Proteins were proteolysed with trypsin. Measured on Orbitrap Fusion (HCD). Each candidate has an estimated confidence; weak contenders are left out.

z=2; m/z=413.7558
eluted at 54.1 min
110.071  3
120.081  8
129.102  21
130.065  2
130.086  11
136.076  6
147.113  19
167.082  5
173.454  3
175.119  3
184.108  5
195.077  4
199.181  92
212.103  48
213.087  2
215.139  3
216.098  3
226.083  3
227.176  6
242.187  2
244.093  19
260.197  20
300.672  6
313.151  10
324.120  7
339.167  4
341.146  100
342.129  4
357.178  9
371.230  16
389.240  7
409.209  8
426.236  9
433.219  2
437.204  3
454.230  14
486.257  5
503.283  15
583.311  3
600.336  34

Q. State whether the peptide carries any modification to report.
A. Negative.

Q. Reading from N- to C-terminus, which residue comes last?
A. Lysine, K.

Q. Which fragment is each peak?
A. 129.102 (y_1-H2O+), 130.086 (y_1-NH3+), 147.113 (y_1+), 184.108 (internal PN-CO), 199.181 (a_2+), 212.103 (internal PN), 216.098 (internal NE-CO), 226.083 (internal NE-H2O), 227.176 (b_2+), 242.187 (y_2-H2O+), 244.093 (internal NE), 260.197 (y_2+), 300.672 (y_5++), 339.167 (internal NEI-H2O), 341.146 (internal PNE), 357.178 (internal NEI), 371.230 (y_3-H2O+), 389.240 (y_3+), 454.230 (internal IPNE), 486.257 (y_4-NH3+), 503.283 (y_4+), 583.311 (y_5-NH3+), 600.336 (y_5+)

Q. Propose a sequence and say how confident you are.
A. LIPNEIK (almost certain)